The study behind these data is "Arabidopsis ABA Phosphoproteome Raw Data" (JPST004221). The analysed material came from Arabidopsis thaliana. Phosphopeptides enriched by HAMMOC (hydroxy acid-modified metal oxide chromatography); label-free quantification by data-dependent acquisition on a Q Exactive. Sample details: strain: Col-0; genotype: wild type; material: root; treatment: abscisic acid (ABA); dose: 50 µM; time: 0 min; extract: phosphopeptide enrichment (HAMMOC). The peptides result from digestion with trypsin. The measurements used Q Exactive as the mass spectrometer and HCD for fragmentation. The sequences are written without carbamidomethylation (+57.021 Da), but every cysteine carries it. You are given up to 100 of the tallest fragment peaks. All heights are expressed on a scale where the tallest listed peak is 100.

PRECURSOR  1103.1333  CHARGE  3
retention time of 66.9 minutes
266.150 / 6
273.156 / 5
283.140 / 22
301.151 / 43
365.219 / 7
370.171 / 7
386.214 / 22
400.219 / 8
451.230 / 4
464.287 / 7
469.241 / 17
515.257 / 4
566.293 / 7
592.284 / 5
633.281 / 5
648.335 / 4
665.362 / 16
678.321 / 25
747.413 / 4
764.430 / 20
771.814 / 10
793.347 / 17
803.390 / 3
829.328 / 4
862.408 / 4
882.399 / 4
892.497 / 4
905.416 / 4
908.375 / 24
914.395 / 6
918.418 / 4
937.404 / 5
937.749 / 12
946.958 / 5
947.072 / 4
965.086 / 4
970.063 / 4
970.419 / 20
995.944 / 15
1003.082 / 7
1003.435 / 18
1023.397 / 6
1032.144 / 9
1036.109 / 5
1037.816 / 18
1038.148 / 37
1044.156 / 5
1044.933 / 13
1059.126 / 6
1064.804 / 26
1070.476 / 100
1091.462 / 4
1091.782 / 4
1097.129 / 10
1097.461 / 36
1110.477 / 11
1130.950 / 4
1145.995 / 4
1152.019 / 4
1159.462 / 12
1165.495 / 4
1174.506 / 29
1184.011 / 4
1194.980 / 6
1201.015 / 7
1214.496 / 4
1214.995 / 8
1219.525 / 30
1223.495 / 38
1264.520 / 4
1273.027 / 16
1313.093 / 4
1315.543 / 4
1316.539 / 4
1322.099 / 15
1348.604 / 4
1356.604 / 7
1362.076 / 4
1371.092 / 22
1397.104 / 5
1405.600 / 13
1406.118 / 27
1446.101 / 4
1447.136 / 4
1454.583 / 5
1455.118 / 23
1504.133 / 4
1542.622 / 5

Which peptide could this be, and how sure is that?
NSVVS[Phospho]PVVGAGGDSSKEDRS[Phospho]PVDDDYEPNR
Estimated probability: 0.99

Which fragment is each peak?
{"a_3": 273.156, "b_3-H2O": 283.140, "b_3": 301.151, "y_3": 386.214, "b_4": 400.219, "b_5-H3PO4": 469.241, "y_4": 515.257, "b_6-H3PO4": 566.293, "b_7-H3PO4": 665.362, "y_5": 678.321, "b_8-H3PO4": 764.430, "y_12 2+": 771.814, "y_6": 793.347, "y_13 2+": 829.328, "b_8": 862.408, "b_10-H3PO4": 892.497, "y_7": 908.375, "b_20-H3PO4 2+": 995.944, "y_27 3+": 1003.082, "y_8": 1023.397, "y_28 3+": 1036.109, "b_20 2+": 1044.933, "precursor-H3PO4 3+": 1070.476, "precursor-H2O 3+": 1097.129, "precursor-NH3 3+": 1097.461, "y_20-H3PO4 2+": 1110.477, "y_19 2+": 1130.950, "y_21-H3PO4 2+": 1145.995, "y_20 2+": 1159.462, "y_22-H3PO4 2+": 1174.506, "y_21 2+": 1194.980, "y_22-H2O 2+": 1214.496, "y_22-H2O 2+ iso1": 1214.995, "b_13": 1219.525, "y_22 2+": 1223.495, "y_23-NH3 2+": 1264.520, "y_23 2+": 1273.027, "b_25 2+": 1315.543, "y_25-H3PO4 2+": 1322.099, "y_25-H2O 2+": 1362.076, "y_25 2+": 1371.092, "y_26-H3PO4 2+": 1405.600, "y_26 2+": 1454.583, "y_27 2+": 1504.133, "y_12": 1542.622}